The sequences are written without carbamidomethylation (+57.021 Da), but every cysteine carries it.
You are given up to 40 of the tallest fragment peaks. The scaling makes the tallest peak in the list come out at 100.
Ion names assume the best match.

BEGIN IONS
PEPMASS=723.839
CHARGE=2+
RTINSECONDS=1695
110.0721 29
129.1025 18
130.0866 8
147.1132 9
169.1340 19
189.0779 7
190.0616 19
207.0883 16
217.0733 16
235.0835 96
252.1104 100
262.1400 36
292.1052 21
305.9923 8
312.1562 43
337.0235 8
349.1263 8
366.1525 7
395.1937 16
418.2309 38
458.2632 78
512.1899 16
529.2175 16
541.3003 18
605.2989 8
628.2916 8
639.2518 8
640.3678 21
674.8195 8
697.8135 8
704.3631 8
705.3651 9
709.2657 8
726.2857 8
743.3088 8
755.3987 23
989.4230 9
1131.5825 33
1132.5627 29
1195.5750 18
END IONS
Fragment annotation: 110.0721 = immonium H, 129.1025 = y(1)-H2O, 130.0866 = y(1)-NH3, 147.1132 = y(1), 235.0835 = b(2)-NH3, 252.1104 = b(2), 262.1400 = y(2), 292.1052 = b(3)-NH3, 312.1562 = int(PVD), 349.1263 = b(4)-NH3, 366.1525 = b(4), 458.2632 = y(4), 512.1899 = b(5)-NH3, 529.2175 = b(5), 541.3003 = y(5)-CH4SO, 605.2989 = y(5), 628.2916 = b(6), 640.3678 = y(6)-CH4SO, 704.3631 = y(6), 726.2857 = b(7)-NH3, 743.3088 = b(7), 755.3987 = y(7)-CH4SO, 989.4230 = b(9), 1195.5750 = y(11)
Candidate sequences: {"NHGGYVDVM(+15.99)PVDK": "confident, 99%"}
Chemical formula: C62H95N17O21S | Matched intensity: 71% | Bond coverage: 9 of 12 | Protein match: Cysteine-rich secretory protein LCCL domain-containing 1 (CRISPLD1, Q9H336) | Location: 456-468 | Species: Homo sapiens

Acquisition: The biological source of the sample is Homo sapiens. Digestion protease: trypsin. The fragmentation method was HCD.